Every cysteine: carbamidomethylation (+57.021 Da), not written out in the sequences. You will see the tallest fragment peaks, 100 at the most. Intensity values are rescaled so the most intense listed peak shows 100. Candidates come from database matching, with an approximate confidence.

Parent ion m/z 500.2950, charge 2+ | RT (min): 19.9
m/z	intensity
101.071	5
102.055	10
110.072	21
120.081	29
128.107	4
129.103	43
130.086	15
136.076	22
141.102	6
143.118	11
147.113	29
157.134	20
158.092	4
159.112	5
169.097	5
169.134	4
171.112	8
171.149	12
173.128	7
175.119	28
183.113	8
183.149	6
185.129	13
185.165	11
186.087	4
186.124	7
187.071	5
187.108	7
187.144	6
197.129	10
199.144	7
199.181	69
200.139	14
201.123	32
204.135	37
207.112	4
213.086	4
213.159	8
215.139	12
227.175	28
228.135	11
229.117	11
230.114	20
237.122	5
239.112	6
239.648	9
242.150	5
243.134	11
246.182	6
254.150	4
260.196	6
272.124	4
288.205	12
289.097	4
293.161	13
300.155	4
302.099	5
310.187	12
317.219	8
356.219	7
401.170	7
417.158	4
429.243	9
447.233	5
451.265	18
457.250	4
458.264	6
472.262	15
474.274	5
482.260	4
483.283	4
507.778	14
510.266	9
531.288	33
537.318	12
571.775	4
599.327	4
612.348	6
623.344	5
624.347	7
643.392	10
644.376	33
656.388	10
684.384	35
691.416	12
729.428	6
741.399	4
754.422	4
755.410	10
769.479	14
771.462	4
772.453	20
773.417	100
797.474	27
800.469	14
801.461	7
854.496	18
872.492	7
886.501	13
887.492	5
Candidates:
1. IIELGGEIR [0.99]
Mods: none; Chemical formula: C44H78N12O14; Calculated monoisotopic mass: 998.5760 Da; Precursor error: -0.6 ppm; Matched intensity: 29%; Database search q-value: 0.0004; Source protein: FAD-dependent protein C-terminal domain-containing protein (VC_0806, Q9KTT2); Position in protein: 219-227; Organism: Vibrio cholerae; Measured neutral mass: 998.575 Da; Order not shown by the fragments: G6-E7
Fragment assignments: imm(E) = 102.055; y1-NH3+ = 158.092; y1+ = 175.119; a2+ = 199.181; b2+ = 227.175; internal LGG = 228.135; y2+ = 288.205; internal ELG = 300.155; b3+ = 356.219; y4+ = 474.274; y5+ = 531.288; y6+ = 644.376; y7-H2O+ = 755.410; y7+ = 773.417; y8+ = 886.501

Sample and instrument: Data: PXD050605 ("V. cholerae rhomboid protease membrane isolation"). Sample source (organism): Vibrio cholerae O1 biovar El Tor str. N16961. Recorded for this sample: strain: N16961; material: membrane fraction; fraction: gel band 10. Enzyme: trypsin. Note that the instrument was Orbitrap Fusion Lumos.